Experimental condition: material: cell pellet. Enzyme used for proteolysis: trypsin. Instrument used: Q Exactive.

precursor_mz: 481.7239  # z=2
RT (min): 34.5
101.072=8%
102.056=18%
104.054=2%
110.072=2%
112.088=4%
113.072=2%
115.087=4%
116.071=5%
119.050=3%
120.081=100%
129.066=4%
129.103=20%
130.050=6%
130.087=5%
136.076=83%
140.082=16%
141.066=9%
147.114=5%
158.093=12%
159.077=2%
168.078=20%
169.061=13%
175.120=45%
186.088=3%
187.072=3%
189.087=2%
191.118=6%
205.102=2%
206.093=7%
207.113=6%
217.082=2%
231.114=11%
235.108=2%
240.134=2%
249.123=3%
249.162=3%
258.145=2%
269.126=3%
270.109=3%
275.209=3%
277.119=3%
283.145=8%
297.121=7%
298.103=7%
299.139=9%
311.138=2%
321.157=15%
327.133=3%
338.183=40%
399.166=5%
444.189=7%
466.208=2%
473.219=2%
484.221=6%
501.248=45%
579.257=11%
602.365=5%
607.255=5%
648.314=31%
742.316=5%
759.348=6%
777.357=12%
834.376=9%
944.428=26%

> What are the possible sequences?
- QGEFYYR, firm

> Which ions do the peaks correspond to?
{"101.07": "a1", "102.06": "immonium E", "112.09": "immonium R-NH3", "120.08": "immonium F", "136.08": "immonium Y", "158.09": "a2", "159.08": "int. GE-CO", "168.08": "b2-H2O", "169.06": "b2-NH3", "175.12": "y1", "186.09": "b2", "187.07": "int. GE", "249.12": "int. EF-CO", "277.12": "int. EF", "283.15": "int. FY-CO", "297.12": "b3-H2O", "298.10": "b3-NH3", "299.14": "int. YY-CO", "311.14": "int. FY", "321.16": "y2-NH3", "327.13": "int. YY", "338.18": "y2", "444.19": "b4-H2O", "484.22": "y3-NH3", "501.25": "y3", "607.26": "b5-H2O", "648.31": "y4", "759.35": "y5-H2O", "777.36": "y5", "834.38": "y6"}

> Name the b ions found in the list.
b2.

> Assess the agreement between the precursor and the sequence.
From the calculated m/z, 481.7220, an error of +4.0 ppm follows.

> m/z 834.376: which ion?
At m/z 834.376: y6, corresponding to the last 6 residues (GEFYYR), charge 1+.

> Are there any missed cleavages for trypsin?
No.